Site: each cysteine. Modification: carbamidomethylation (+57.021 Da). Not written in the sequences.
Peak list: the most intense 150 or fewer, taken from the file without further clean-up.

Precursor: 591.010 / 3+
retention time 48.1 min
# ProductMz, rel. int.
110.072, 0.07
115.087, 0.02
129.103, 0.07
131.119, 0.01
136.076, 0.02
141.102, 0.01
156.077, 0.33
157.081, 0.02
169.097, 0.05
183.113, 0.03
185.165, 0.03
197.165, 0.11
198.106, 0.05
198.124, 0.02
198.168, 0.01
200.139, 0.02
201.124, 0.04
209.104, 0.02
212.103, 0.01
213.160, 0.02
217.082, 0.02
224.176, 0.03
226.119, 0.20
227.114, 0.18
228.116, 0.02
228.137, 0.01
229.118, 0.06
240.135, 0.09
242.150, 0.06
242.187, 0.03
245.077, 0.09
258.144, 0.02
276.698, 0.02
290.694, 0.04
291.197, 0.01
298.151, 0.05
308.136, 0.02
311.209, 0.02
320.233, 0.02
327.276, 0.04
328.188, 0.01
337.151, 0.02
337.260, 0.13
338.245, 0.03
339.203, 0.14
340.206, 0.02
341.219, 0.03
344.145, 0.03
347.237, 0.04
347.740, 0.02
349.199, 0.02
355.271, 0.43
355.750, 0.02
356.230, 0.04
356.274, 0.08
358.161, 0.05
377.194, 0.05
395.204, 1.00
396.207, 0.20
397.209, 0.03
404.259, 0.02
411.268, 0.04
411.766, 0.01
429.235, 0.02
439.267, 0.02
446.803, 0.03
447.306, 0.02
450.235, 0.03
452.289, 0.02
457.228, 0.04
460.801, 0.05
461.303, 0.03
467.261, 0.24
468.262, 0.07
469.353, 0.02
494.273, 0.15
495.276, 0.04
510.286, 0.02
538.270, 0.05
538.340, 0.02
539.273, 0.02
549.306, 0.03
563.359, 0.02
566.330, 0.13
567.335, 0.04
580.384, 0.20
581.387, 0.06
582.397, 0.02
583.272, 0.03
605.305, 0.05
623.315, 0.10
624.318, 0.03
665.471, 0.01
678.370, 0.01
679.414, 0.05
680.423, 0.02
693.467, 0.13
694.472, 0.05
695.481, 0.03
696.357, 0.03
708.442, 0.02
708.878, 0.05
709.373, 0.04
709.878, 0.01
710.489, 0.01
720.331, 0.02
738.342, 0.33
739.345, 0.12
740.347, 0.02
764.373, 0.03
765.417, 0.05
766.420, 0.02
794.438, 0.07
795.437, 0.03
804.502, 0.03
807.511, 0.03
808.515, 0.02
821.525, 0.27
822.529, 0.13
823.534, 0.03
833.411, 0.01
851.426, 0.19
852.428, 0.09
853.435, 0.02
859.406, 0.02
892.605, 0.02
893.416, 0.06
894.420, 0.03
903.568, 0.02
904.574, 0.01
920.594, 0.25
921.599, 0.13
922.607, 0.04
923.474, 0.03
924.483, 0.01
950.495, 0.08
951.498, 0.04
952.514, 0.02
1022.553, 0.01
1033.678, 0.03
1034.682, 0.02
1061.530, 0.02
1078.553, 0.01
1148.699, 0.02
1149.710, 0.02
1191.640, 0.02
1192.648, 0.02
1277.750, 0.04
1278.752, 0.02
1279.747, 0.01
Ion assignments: 156.077 is y1, 227.114 is y2, 298.151 is y3, 395.204 is y4, 198.106 is y4²⁺, 494.273 is y5, 623.315 is y6, 738.342 is y7, 851.426 is y8, 950.495 is y9, 1078.553 is y10, 1191.640 is y11, 708.878 is y13²⁺, 765.417 is y14²⁺, 242.187 is b2, 355.271 is b3, 580.384 is b5, 290.694 is b5²⁺, 693.467 is b6, 347.237 is b6²⁺, 821.525 is b7, 411.268 is b7²⁺, 920.594 is b8, 460.801 is b8²⁺, 1033.678 is b9, 1148.699 is b10, 1277.750 is b11, 209.104 is y2-H2O, 377.194 is y4-H2O, 605.305 is y6-H2O, 720.331 is y7-H2O, 833.411 is y8-H2O, 1061.530 is y10-NH3, 224.176 is b2-H2O, 337.260 is b3-H2O, 338.245 is b3-NH3, 563.359 is b5-NH3, 804.502 is b7-NH3, 903.568 is b8-NH3, 452.289 is b8-NH3²⁺, 327.276 is a3, 665.471 is a6, 892.605 is a8, 141.102 is internal PA-CO, 169.097 is internal PA, 185.165 is internal VL-CO, 198.124 is internal PQ-CO, 201.124 is internal LD-CO, 213.160 is internal VL, 217.082 is internal DE-CO, 226.119 is internal PQ, 229.118 is internal LD, 240.135 is internal PAA, 242.150 is internal QL, 245.077 is internal DE, 328.188 is internal VLD, 339.203 is internal IPQ, 341.219 is internal LQV, 344.145 is internal DEV, 358.161 is internal LDE, 397.209 is internal EVPA, 457.228 is internal VLDE, 467.261 is internal PQLQ, 566.330 is internal PQLQV, 679.414 is internal PQLQVL, 110.072 is imm. H, 157.081 is y1 iso1, 228.116 is y2 iso1, 291.197 is b5²⁺ iso1, 340.206 is internal IPQ iso1, 347.740 is b6²⁺ iso1, 356.274 is b3 iso1, 396.207 is y4 iso1, 411.766 is b7²⁺ iso1, 461.303 is b8²⁺ iso1, 468.262 is internal PQLQ iso1, 495.276 is y5 iso1, 567.335 is internal PQLQV iso1, 581.387 is b5 iso1, 624.318 is y6 iso1, 680.423 is internal PQLQVL iso1, 694.472 is b6 iso1, 695.481 is b6 iso2, 709.373 is y13²⁺ iso1, 709.878 is y13²⁺ iso2, 739.345 is y7 iso1, 740.347 is y7 iso2, 822.529 is b7 iso1, 823.534 is b7 iso2, 852.428 is y8 iso1, 853.435 is y8 iso2, 904.574 is b8-NH3 iso1, 921.599 is b8 iso1, 922.607 is b8 iso2, 951.498 is y9 iso1, 1034.682 is b9 iso1, 1149.710 is b10 iso1, 1192.648 is y11 iso1, 1278.752 is b11 iso1, 1279.747 is b11 iso2
Shortlist:
* KLIPQLQVLDEVPAAH | 99%
PTMs: none
Theoretical neutral mass: 1770.0040 Da
Matched intensity: 86%
Cleavages seen: 13 of 15
Protein: Leucine-rich repeat-containing protein 56 (LRRC56, Q8IYG6)
Location: 221-236
Stretches of unproven order: K1-L2, P4-Q5

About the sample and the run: The sample under study is from Homo sapiens. For these spectra the fragmentation method was HCD.